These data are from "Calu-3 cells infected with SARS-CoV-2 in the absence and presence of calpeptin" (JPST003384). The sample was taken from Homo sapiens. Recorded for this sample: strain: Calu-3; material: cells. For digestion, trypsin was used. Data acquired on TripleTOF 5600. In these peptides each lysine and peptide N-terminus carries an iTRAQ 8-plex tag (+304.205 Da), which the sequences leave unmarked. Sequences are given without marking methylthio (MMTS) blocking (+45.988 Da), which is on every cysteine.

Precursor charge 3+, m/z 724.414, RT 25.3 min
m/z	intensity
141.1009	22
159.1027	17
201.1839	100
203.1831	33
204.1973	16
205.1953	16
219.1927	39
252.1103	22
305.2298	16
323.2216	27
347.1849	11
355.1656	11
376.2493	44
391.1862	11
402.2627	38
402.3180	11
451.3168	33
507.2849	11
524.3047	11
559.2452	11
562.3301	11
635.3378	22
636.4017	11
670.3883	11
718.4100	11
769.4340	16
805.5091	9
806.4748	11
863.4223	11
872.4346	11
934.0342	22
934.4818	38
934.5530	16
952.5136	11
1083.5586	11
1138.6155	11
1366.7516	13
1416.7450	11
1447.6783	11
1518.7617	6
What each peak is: 451.3168 is y1, 376.2493 is b1, 507.2849 is b2, 635.3378 is b3, 863.4223 is b5, 934.4818 is b6, 1366.7516 is b7, 718.4100 is precursor-18^3
Hits:
  AMQNNAKPEQK (prob. 0.99)
Mods: only the fixed ones
Chemical formula: C72[13C]21H159N26[15N]3O27S
Intensity explained: 24%
Bond coverage: 7 of 10
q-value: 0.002
Taxon: Homo sapiens
Precursor neutral mass: 2170.220 Da
Order not shown by the fragments: P8-Q10